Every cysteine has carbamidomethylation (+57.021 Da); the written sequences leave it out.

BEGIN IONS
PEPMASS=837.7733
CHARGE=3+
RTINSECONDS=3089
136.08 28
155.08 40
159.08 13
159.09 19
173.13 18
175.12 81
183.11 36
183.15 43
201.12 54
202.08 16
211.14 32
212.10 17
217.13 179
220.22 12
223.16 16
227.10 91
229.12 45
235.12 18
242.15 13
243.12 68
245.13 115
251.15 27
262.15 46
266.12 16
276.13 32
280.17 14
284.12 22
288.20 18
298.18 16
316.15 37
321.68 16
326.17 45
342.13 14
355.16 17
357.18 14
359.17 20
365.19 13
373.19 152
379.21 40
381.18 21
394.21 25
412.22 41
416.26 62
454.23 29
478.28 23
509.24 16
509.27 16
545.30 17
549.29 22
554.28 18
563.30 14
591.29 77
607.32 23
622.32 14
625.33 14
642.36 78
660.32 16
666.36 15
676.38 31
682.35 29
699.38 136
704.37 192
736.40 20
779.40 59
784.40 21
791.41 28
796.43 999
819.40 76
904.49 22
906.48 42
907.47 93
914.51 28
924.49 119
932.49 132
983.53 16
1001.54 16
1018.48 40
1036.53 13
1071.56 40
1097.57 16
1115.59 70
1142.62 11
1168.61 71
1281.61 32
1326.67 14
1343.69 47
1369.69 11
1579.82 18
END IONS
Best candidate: LDPEVQHLPLSNPFQPGPEQLR
Match confidence: firm, 99%
Not ruled out: n/a
Calculated monoisotopic mass: 2510.2918 Da; Precursor error: +2.5 ppm; Share of listed intensity explained: 84%; Bonds covered: 17 of 21; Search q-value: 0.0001; From protein: Cell growth regulator with EF hand domain protein 1 (CGREF1, F6RYJ8); Location: 51-72; Residues whose order the peaks leave open: L1-D2, E4-V5, P9-L10, S11-N12
Identified fragments:
796.43 y7
704.37 int PEVQHL
217.13 int PF-CO
373.19 int PFQ
699.38 y6
932.49 b8
924.49 y8
245.13 int PF
907.47 y8-NH3
227.10 int PE
175.12 y1
642.36 y5
591.29 int PEVQH
819.40 b7
1168.61 y10
416.26 y3
779.40 y7-NH3
201.12 a2
1343.69 b12
326.17 b3
229.12 b2
183.15 int LP-CO
906.48 y8-H2O
412.22 int PLSN
379.21 int QHL
1071.56 y9
155.08 int PG
276.13 int FQ
211.14 int LP
454.23 int PEVQ
682.35 b6
791.41 a7
251.15 int HL
478.28 int VQHL
284.12 int GPE
904.49 a8
381.18 int PGPE
359.17 int NPF
288.20 y2
554.28 b5
1579.82 y14
355.16 int PEQ
212.10 int NP
545.30 y4
223.16 int HL-CO
202.08 int SN
509.24 int PGPEQ
321.68 y5^2
266.12 int QH
298.18 a3
509.27 int PLSNP
622.32 int PGPEQL
563.30 b10-NH3^2
357.18 int EVQ
1326.67 b12-NH3
342.13 int DPE
625.33 y5-NH3
365.19 int VQH
242.15 int QL
1142.62 b10
1369.69 y12

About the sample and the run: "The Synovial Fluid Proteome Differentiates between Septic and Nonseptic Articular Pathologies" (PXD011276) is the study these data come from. Origin (species): Equus caballus. Proteolysis was carried out with trypsin. The mass spectrometer used for acquisition was Q Exactive.